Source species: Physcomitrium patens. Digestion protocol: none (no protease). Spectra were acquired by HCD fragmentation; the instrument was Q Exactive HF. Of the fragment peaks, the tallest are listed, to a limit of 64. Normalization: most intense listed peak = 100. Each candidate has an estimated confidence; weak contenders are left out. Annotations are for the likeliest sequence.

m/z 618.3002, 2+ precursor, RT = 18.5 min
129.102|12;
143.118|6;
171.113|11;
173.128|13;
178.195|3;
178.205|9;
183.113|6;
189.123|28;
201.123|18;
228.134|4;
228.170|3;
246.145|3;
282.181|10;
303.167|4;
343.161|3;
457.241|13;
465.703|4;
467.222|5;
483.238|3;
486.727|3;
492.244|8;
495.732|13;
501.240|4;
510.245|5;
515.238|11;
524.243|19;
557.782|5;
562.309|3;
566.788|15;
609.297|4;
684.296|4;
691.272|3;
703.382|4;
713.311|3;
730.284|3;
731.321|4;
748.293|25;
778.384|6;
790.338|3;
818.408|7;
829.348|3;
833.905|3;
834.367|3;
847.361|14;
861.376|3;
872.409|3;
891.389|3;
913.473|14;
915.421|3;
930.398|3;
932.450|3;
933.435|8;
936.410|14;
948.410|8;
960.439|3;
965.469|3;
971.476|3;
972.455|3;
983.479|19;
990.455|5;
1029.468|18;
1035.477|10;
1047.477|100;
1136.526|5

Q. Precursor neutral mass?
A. Neutral mass: 1234.586 Da; formula: (m/z − 1.00728) × 2.

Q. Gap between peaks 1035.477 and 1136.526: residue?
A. Between the peaks lies a gap of 101.049, matching threonine (T), for which the residue mass is 101.048.

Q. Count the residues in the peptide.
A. 13 amino acid residues.

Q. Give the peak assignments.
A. y2 +LG at 189.123, y3 +G at 246.145, y4 +G at 303.167, y10 at 936.410, y11 +V at 1035.477, y12 +T at 1136.526, b2 +VT at 201.123, b7 at 703.382, b8 +D at 818.408, b9 +D at 933.435, b9++ at 467.222, b10 +G at 990.455, b10++ at 495.732, b11 +G at 1047.477, b11++ at 524.243, y2-H2O at 171.113, y3-H2O at 228.134, y10-CH4SO at 872.409, y11-CH4SO at 971.476, b2-H2O at 183.113, b3-H2O at 282.181, b9-H2O at 915.421, b10-H2O at 972.455, b10-H2O++ at 486.727, b11-CH4SO at 983.479, b11-H2O at 1029.468, b11-H2O++ at 515.238, a2 at 173.128, precursor-H2O++ at 609.297, internal VK at 228.170, internal DGGL at 343.161

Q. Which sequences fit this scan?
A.
- VTVKM(ox)GADDGGLG - 0.99

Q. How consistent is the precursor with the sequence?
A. Calculated m/z 618.3005 implies an error of -0.4 ppm.

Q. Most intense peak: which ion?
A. For m/z 1047.477, the assignment is b11: the first 11 residues (VTVKMGADDGG), charge 1+.